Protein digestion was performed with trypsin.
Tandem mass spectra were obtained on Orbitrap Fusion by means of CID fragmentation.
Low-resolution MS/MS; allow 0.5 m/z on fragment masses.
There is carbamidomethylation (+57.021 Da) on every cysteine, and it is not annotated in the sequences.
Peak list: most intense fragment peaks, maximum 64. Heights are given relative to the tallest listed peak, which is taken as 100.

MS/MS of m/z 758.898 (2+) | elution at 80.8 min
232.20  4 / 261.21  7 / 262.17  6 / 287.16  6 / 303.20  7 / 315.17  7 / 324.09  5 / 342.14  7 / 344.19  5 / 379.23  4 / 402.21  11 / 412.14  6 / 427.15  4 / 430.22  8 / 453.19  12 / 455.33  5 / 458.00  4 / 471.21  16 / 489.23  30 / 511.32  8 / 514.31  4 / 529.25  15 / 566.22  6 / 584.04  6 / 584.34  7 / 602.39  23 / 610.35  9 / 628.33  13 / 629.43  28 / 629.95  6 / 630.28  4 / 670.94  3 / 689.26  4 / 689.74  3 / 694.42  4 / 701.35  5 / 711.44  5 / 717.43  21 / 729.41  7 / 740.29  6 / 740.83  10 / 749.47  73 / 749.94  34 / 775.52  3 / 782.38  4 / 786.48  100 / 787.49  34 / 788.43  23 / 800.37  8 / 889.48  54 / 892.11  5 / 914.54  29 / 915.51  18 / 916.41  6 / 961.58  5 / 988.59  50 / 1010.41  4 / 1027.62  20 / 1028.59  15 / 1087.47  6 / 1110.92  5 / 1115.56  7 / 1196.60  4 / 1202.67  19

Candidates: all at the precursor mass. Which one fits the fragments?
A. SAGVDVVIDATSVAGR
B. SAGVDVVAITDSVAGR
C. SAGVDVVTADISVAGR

C - SAGVDVVTADISVAGR.

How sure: 99%
Marked peaks:
- 232.20: y2
- 303.20: y3
- 489.23: y5
- 602.39: y6
- 717.43: y7
- 788.43: y8
- 889.48: y9
- 988.59: y10
- 1202.67: y12
- 315.17: b4
- 430.22: b5
- 529.25: b6
- 628.33: b7
- 729.41: b8
- 800.37: b9
- 1028.59: b11
- 1115.56: b12
- 471.21: y5-18
- 584.34: y6-18
- 412.14: b5-18
- 511.32: b6-18
- 610.35: b7-18
- 711.44: b8-18
- 782.38: b9-18
- 1196.60: b13-18
- 287.16: a4
- 402.21: y4 or a5
- 749.47: parent-18^2